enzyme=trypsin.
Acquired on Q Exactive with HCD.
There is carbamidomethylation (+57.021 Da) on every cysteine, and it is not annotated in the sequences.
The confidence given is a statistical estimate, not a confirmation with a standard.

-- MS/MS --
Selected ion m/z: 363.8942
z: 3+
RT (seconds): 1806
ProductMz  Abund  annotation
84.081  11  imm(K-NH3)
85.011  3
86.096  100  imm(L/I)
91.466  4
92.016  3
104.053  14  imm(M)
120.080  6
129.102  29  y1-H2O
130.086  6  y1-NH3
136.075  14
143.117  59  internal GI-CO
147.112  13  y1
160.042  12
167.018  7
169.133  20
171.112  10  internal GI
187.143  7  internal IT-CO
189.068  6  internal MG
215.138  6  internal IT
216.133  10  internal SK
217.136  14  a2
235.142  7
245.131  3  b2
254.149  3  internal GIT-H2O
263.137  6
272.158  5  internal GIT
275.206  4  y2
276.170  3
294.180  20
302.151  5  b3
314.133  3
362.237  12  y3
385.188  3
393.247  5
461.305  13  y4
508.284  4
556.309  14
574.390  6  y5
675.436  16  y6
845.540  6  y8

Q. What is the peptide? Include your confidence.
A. IMGITLVSKK
Confidence in the match: confident
Alternative assignments: -

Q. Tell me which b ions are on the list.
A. b2 and b3.

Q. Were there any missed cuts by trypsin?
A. missed=1; after K9.